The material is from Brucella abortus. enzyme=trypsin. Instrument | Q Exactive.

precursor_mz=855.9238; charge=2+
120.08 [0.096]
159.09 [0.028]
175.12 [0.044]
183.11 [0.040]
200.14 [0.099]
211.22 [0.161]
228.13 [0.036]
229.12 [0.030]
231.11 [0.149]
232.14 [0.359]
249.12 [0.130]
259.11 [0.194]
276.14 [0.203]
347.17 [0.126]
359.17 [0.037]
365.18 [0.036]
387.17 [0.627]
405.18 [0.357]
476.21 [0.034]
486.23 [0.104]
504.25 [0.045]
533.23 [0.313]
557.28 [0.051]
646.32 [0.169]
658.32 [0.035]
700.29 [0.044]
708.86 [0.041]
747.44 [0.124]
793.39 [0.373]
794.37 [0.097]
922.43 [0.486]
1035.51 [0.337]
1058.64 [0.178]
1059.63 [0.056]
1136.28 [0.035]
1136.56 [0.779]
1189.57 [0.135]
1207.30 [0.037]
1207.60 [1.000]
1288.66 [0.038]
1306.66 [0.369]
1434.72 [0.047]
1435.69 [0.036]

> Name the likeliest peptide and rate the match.
EFQVATLEFIGEDGR (confidence 99%)

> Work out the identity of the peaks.
175.12: y1+; 232.14: y2+; 347.17: y3+; 476.21: y4+; 533.23: y5+; 646.32: y6+; 793.39: y7+; 922.43: y8+; 1035.51: y9+; 1136.56: y10+; 1207.60: y11+; 1306.66: y12+; 1434.72: y13+; 405.18: b3+; 504.25: b4+; 1189.57: y11-H2O+; 1288.66: y12-H2O+; 708.86: y13-H2O++; 259.11: b2-H2O+; 387.17: b3-H2O+; 486.23: b4-H2O+; 557.28: b5-H2O+; 658.32: b6-H2O+; 249.12: a2+; 200.14: QV-CO internal; 228.13: QV internal; 276.14: FQ internal; 120.08: imm. F

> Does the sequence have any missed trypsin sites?
No, none.

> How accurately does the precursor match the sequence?
+4.1 ppm, based on a calculated m/z of 855.9203.

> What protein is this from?
GltD, glutamate synthase, small subunit (gltD, Q57A28), residues 355 to 369.

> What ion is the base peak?
The identity of the m/z 1207.60 peak is y11+: the last 11 residues (ATLEFIGEDGR), charge 1+.